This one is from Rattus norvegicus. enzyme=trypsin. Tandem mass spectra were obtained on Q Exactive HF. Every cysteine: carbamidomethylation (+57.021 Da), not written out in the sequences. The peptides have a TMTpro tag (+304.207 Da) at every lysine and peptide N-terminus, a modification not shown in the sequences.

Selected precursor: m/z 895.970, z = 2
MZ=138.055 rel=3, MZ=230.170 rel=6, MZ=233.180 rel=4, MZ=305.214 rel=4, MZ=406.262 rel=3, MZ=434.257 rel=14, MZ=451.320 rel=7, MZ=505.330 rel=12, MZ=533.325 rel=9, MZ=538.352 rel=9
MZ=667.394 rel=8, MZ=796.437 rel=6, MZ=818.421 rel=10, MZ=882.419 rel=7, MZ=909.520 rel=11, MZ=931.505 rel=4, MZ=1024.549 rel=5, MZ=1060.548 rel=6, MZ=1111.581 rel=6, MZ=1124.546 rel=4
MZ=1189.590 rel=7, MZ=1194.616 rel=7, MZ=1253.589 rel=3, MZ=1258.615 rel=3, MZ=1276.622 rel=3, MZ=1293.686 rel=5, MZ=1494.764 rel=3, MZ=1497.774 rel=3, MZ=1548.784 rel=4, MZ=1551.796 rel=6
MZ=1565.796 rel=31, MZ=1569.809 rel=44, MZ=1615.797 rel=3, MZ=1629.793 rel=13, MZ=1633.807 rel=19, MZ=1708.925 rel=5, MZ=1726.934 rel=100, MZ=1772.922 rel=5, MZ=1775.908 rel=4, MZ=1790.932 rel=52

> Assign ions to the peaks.
* 451.320 = y1 +K
* 538.352 = y2 +S
* 667.394 = y3 +E
* 796.437 = y4 +E
* 909.520 = y5 +L
* 1024.549 = y6 +D
* 1111.581 = y7 +S
* 1258.615 = y8 +M[Oxidation]
* 434.257 = b1 +E
* 533.325 = b2 +V
* 882.419 = b5 +M[Oxidation]SD
* 1124.546 = b7 +LE
* 1253.589 = b8 +E
* 1194.616 = y8-CH4SO
* 1293.686 = y9-CH4SO
* 818.421 = b5-CH4SO
* 931.505 = b6-CH4SO
* 1060.548 = b7-CH4SO
* 1189.590 = b8-CH4SO
* 1276.622 = b9-CH4SO
* 406.262 = a1
* 505.330 = a2
* 1790.932 = parent
* 305.214 = tag ion

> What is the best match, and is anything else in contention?
EVM[Oxidation]SDLEESK
Probability correct: 0.99

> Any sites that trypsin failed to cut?
No site was missed.

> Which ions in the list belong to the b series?
b1, b2, b5, b7 and b8.